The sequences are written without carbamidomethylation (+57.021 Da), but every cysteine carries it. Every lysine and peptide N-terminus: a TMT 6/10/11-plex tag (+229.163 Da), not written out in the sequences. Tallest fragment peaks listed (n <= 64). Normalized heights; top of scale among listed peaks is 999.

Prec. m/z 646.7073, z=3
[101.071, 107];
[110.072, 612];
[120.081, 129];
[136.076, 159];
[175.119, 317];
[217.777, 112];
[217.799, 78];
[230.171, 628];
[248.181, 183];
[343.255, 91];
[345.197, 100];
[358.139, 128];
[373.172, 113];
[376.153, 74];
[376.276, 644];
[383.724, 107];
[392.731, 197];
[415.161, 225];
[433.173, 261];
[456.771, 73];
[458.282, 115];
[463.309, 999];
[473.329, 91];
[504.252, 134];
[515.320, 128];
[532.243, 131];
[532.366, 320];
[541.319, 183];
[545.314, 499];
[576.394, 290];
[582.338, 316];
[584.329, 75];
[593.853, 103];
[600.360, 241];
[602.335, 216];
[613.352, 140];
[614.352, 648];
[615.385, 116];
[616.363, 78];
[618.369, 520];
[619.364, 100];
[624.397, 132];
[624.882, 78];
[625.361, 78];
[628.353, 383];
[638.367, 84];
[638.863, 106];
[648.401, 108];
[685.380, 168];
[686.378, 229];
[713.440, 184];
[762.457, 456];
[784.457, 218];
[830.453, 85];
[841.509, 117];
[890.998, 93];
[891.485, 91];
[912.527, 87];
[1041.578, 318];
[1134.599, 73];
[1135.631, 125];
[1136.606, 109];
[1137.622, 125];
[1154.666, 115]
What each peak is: 101.07 (imm. Q) | 110.07 (imm. H) | 230.17 (intact tag) | 376.28 (y1) | 392.73 (y5(2+)) | 532.37 (y3) | 582.34 (b3-18) | 600.36 (b3) | 613.35 (y9(2+)) | 713.44 (b4) | 784.46 (y5) | 841.51 (b5) | 912.53 (b6) | 1041.58 (b7) | 1137.62 (b8-17) | 1154.67 (b8)
ID: QELIQAEIHN[+0.9840]GVK
Reliability: almost certain
Other candidates: none in contention
Mods: deamidation on N10
Mass error: +0.7 ppm
Explained intensity: 33%
Cleavages seen: 8 of 12
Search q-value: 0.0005
Protein's organism: Rattus norvegicus
Precursor neutral mass: 1937.100 Da
Residues the ladder does not order: Q1-L3, H9-N10, G11-V12

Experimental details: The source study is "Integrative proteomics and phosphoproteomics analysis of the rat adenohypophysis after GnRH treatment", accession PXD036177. Sample from Rattus norvegicus. Conditions of this sample: material: adenohypophysis; multiplexed conditions: negative control and GnRH (gonadorelin) treated. Protease: trypsin. Spectra were acquired by HCD fragmentation; the instrument was Q Exactive HF.